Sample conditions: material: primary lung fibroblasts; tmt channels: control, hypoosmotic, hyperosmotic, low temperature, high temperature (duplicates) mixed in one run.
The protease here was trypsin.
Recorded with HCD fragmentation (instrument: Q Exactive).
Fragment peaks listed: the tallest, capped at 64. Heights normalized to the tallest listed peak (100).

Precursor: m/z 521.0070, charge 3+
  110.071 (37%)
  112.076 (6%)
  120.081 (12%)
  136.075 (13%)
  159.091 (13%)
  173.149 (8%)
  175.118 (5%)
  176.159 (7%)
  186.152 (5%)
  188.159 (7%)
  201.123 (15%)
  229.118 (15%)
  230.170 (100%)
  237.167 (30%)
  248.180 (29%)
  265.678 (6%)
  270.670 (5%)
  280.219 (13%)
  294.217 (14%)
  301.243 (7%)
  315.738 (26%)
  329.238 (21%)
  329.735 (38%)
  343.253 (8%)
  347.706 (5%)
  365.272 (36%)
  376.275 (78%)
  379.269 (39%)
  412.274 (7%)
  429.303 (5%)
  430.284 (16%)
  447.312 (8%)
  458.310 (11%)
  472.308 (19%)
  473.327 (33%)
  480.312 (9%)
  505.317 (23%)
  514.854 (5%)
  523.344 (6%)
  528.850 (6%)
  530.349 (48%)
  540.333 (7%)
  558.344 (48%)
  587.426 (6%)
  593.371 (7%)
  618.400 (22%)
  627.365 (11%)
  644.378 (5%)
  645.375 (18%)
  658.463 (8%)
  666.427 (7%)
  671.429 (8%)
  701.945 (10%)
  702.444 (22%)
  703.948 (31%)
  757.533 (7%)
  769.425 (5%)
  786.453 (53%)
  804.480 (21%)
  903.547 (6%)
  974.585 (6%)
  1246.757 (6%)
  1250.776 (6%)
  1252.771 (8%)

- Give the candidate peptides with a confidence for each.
  #1 [TMT6plex]-K[TMT6plex]AVWLEK[TMT6plex], 0.99

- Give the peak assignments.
  * 376.275 = y1
* 505.317 = y2
* 618.400 = y3
* 804.480 = y4
* 903.547 = y5
* 974.585 = y6
* 587.426 = b1
* 294.217 = b1^2
* 658.463 = b2
* 329.735 = b2^2
* 757.533 = b3
* 379.269 = b3^2
* 472.308 = b4^2
* 528.850 = b5^2
* 593.371 = b6^2
* 159.091 = imm(W)
* 230.170 = intact tag